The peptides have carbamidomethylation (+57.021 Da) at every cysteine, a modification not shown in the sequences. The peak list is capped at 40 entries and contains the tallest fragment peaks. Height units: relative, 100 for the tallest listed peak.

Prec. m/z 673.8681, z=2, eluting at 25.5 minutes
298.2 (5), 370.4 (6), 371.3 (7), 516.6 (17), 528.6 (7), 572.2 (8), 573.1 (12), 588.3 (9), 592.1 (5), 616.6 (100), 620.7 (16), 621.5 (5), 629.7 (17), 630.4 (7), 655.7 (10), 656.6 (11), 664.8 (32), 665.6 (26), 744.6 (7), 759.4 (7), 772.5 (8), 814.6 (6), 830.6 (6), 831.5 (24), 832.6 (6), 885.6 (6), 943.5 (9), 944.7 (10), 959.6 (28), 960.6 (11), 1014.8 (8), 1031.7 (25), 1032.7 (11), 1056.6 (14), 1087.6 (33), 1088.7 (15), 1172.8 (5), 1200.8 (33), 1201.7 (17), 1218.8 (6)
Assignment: DSISLSRAEQLK (0.99)
Monoisotopic mass: 1345.7201 Da; Bond coverage: 11 of 11; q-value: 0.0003; Protein: Putative dipeptidase YkvY (ykvY, O31689); Organism: Bacillus subtilis; Order taken from the database: none
Matched peaks: b3-H2O = 298.2; y3-H2O = 370.4; y3-NH3 = 371.3; y9++ = 516.6; y10++ = 573.1; y5 = 588.3; y11++ = 616.6; precursor-H2O++ = 664.8; y6 = 744.6; b7 = 759.4; y7-NH3 = 814.6; b8 = 830.6; y7 = 831.5; y7 isotope = 832.6; y8 = 944.7; b9 = 959.6; b9 isotope = 960.6; y9 = 1031.7; y9 isotope = 1032.7; b10 = 1087.6; b10 isotope = 1088.7; a11 = 1172.8; b11 = 1200.8; b11 isotope = 1201.7

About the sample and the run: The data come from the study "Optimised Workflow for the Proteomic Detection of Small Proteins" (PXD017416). organism=Bacillus subtilis subsp. subtilis str. 168. The sample: strain: 168 trp+; material: cells (intracellular proteins); extract: Lys-C digest; method: LTQ Orbitrap Elite, CID. MS/MS fragmentation: CID. Fragment masses are of low resolution, good to about 0.5 m/z.